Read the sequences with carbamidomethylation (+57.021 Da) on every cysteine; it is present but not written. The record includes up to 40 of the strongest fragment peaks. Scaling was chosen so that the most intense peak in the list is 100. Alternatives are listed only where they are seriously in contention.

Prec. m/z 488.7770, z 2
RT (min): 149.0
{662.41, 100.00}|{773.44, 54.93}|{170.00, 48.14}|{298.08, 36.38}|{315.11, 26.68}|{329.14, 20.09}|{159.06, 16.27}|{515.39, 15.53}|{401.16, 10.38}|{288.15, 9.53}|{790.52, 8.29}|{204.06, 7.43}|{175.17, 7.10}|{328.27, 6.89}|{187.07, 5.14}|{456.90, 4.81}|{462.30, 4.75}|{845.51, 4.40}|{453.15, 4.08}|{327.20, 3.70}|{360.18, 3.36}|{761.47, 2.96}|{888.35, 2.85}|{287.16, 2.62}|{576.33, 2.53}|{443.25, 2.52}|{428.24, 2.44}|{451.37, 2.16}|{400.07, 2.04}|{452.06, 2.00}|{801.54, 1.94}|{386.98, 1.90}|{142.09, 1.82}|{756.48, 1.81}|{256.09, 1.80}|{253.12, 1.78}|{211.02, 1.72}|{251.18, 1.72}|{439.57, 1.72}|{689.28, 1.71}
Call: WQFNILR
Confidence in the match: firm, 99%
Not ruled out: n/a
Formula: C47H69N13O10 | Share of listed intensity explained: 64% | Bond coverage: 6 of 6 | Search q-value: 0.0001 | Residues whose order the peaks leave open: none
Fragment annotation:
175.17  y(1)
287.16  a(2)
288.15  y(2)
298.08  b(2)-NH3
315.11  b(2)
401.16  y(3)
462.30  b(3)
515.39  y(4)
576.33  b(4)
662.41  y(5)
773.44  y(6)-NH3
790.52  y(6)

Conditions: Sample source (organism): Leishmania donovani. Deep proteome profiling of Leishmania donovani HU3 promastigotes used for proteogenomic re-annotation of the genome, including new protein-coding genes, N-terminal extensions and post-translational modifications. A single cultured sample was digested by different procedures (S-Trap or in-gel, trypsin or chymotrypsin) and analysed by LC-MS/MS; there are no experimental groups. Experimental condition: strain: HU3; material: promastigote cells; time: mid-logarithmic growth phase; medium: RPMI with 10% fetal bovine serum and hemin. Cleavage enzyme: trypsin. Instrument used: LTQ Orbitrap Velos. The fragment scans are low resolution (about ±0.5 m/z).